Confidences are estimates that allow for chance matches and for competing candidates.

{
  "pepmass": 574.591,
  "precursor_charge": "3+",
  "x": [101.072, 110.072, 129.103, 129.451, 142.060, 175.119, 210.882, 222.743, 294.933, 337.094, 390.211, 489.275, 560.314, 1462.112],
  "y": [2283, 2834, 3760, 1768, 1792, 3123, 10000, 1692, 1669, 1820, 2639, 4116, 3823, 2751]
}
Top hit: SGIAHSM[+15.9949]DEAM[+15.9949]AVQSR, probability 90%
Mods: oxidation on M7 and oxidation on M11 | Monoisotopic mass: 1720.7509 Da | Species: Cupriavidus necator
Explained peaks: y4 (489.275), y5 (560.314), y1 (175.119), Imm-H (110.072), y3 (390.211), Imm-Q (101.072)

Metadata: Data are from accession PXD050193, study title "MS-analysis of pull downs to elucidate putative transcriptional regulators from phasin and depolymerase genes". Derived from Cupriavidus necator H16. Protease: trypsin. Instrument of acquisition: Q Exactive HF. Fragment m/z values are singly charged equivalents where a charge could be assigned, and as recorded otherwise.